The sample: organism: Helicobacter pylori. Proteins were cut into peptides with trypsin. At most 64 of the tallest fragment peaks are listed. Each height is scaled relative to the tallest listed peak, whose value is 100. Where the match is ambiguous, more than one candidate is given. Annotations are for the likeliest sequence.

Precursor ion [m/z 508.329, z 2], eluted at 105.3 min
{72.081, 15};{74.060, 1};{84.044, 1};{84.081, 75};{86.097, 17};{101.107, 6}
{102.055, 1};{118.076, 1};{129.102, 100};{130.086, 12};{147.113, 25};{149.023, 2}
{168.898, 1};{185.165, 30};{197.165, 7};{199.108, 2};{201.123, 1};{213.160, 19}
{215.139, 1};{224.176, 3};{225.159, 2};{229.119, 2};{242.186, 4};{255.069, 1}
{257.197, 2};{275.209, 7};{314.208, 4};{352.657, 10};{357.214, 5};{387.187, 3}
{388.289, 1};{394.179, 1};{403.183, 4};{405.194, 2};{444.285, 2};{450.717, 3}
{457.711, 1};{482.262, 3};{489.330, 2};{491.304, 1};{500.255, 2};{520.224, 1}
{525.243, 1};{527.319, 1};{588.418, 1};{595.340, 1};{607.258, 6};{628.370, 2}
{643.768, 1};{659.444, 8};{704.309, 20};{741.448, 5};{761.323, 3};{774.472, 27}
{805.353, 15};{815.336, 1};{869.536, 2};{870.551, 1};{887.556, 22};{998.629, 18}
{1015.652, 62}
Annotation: 147.113: y1 +K, 275.209: y2 +K, 388.289: y3 +L, 489.330: y4 +T, 588.418: y5 +V, 659.444: y6 +A, 774.472: y7 +D, 887.556: y8 +L, 444.285: y8++, 242.186: b2 +KL, 357.214: b3 +D, 527.319: b5 +AV, 628.370: b6 +T, 741.448: b7 +L, 869.536: b8 +K, 129.102: y1-H2O, 130.086: y1-NH3, 257.197: y2-H2O, 224.176: b2-H2O, 225.159: b2-NH3, 101.107: a1, 1015.652: prec, 387.187: int DAVT, 72.081: imm(V), 74.060: imm(T), 84.081: imm(K-NH3), 86.097: imm(L/I)
Best hit: KLDAVTLKK
How sure: firm
Also possible: none
Calculated monoisotopic mass: 1014.6437 Da
Share of listed intensity explained: 71%
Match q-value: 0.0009
Precursor neutral mass: 1014.643 Da
Apparently also in the isolation window: VLTPSDEEK, 2+, precursor 509.26. Ions: 213.160: b2, 314.208: b3, 520.224: y4, 607.258: y5, 704.309: y6, 805.353: y7